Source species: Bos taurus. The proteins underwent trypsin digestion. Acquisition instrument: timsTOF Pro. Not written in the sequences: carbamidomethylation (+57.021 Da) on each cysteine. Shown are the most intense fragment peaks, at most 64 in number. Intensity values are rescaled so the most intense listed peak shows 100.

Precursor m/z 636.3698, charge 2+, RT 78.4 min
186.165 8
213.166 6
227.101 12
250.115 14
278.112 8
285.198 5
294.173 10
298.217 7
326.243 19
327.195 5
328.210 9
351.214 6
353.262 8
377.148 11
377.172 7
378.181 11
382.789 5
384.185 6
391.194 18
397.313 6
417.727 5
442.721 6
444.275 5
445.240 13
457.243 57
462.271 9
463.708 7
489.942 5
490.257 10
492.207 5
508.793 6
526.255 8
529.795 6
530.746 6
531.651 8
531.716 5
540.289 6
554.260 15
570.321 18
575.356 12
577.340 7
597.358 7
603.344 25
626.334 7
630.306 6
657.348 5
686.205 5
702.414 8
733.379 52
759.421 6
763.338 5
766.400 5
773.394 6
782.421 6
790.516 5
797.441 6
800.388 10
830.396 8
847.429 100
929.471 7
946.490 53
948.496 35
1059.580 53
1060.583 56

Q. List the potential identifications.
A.
* VILVNYIYFK 0.99

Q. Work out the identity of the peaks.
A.
847.429 → y6
457.243 → y3
1060.583 → y8 isotope
1059.580 → y8
946.490 → y7
733.379 → y5
326.243 → b3
391.194 → internal NYI
570.321 → y4
554.260 → internal NYIY
250.115 → internal NY-CO
702.414 → b6
278.112 → internal NY
830.396 → y6-NH3
929.471 → y7-NH3